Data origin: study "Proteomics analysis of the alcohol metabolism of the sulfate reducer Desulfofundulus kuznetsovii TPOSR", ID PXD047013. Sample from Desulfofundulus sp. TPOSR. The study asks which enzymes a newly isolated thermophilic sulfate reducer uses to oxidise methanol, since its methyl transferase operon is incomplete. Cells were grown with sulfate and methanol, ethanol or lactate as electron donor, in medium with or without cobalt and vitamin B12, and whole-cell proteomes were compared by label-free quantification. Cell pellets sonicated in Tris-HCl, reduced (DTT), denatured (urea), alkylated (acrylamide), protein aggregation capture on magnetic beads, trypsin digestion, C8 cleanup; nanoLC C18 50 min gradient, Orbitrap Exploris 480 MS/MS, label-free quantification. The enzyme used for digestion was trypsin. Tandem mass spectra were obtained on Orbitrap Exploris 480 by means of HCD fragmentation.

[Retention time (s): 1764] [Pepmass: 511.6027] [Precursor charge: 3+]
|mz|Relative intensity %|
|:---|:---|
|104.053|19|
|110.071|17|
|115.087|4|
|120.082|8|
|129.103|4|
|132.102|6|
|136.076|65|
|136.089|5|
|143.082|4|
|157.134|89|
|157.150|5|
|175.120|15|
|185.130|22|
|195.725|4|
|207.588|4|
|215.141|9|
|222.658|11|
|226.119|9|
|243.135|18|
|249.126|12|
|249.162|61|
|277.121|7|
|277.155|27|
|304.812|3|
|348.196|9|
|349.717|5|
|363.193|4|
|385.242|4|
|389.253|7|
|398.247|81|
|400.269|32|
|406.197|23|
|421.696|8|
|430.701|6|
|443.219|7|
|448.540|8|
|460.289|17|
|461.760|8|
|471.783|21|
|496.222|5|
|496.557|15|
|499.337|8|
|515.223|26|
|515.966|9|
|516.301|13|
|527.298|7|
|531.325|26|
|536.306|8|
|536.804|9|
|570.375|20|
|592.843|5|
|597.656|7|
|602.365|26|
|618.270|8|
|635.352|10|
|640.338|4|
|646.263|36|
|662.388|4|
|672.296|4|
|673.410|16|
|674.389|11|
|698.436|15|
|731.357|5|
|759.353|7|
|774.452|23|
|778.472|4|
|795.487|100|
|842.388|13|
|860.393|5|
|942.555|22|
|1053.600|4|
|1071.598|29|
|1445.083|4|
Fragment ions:
175.120  y1 +R
389.253  y3 +LT
460.289  y4 +A
531.325  y5 +A
602.365  y6 +A
673.410  y7 +A
774.452  y8 +T
515.223  b4
646.263  b5 +M
759.353  b6 +L
860.393  b7 +T
430.701  b7++
842.388  b7-H2O
421.696  b7-H2O++
618.270  a5
731.357  a6
104.053  imm M
Candidate peptides:
#1 RDENMLTAAAALTR: very strong, 99%
Modifications: none
Molecular formula: C62H109N21O22S
Theoretical neutral mass: 1531.7777 Da
Explained intensity: 22%
Source protein: Tetratricopeptide repeat-containing protein (SAMN02745219_00746, A0A1M6CSI7)
Protein positions: 270-283
Likely interfering peptide: AIYIEFPQAVPKR (3+, m/z 511.30): b2 185.130, b3 348.196, y3 400.269, y4 499.337, y5 570.375, y6 698.436, y7 795.487, y8 942.555, y9 1071.598